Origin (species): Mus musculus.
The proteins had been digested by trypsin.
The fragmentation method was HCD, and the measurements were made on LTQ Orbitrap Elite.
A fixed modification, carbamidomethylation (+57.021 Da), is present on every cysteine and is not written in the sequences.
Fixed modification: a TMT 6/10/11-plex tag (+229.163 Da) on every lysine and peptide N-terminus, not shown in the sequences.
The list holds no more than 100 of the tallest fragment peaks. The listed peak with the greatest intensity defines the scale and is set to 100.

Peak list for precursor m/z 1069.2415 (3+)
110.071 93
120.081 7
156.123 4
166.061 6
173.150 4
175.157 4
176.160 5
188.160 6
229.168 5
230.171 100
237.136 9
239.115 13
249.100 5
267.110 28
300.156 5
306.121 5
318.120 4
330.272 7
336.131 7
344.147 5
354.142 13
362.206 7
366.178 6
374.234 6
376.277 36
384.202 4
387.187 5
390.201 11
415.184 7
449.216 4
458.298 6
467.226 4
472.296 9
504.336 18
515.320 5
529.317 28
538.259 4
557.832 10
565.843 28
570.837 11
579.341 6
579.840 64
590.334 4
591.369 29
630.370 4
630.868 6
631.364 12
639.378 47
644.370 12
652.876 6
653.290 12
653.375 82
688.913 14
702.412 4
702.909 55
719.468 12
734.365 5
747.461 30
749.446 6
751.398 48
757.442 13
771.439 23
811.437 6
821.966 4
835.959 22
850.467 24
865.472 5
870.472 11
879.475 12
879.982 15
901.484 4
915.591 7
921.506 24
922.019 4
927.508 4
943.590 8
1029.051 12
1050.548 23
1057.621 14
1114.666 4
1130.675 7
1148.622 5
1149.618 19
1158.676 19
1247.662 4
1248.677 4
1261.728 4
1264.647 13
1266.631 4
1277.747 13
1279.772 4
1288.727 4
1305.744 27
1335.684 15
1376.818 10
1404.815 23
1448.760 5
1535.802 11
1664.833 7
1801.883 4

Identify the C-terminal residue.
K = lysine.

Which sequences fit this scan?
CKPVNTFVHESLADVQ(deam)AVCSQK
Reliability: 99%
Competing matches: nothing close

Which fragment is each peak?
immonium H (110.071), immonium F (120.081), tag ion (230.171), int. VH (237.136), int. HE-28 (239.115), int. HE-18 (249.100), int. HE (267.110), int. LAD (300.156), int. HES-18 (336.131), int. DVQ(deam) (344.147), int. HES (354.142), a1 (362.206), int. VHE (366.178), b2^2+ (374.234), y1 (376.277), int. FVH (384.202), int. SLAD (387.187), b1 (390.201), int. ADVQ(deam) (415.184), int. HESL (467.226), b4^2+ (472.296), y2 (504.336), b5^2+ (529.317), b6-18^2+ (570.837), b6^2+ (579.840), y3 (591.369), b7-18^2+ (644.370), b7^2+ (653.375), b8^2+ (702.909), a2 (719.468), b2 (747.461), y4 (751.398), b9^2+ (771.439), b10^2+ (835.959), y5 (850.467), b11-18^2+ (870.472), b11^2+ (879.475), b11^2+ isotope (879.982), a4 (915.591), y6 (921.506), b12-17^2+ (927.508), b4 (943.590), b14^2+ (1029.051), y7 (1050.548), b5 (1057.621), a6 (1130.675), y8 (1149.618), b6 (1158.676), y9 (1264.647), a7 (1277.747), b7-17 (1288.727), b7 (1305.744), y10 (1335.684), a8 (1376.818), b8 (1404.815), y11 (1448.760), y12 (1535.802), y13 (1664.833)

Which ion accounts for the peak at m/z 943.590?
The peak at m/z 943.590 is assigned to b4, which represents the first 4 residues (CKPV), charge 1+.

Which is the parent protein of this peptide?
Ribonuclease pancreatic (RNASE1, P61823, Bos taurus), residues 66 to 87.

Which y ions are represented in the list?
y1, y2, y3, y4, y5, y6, y7, y8, y9, y10, y11, y12 and y13.

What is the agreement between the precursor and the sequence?
That is an error of +4.6 ppm, since the calculated m/z is 1069.2366.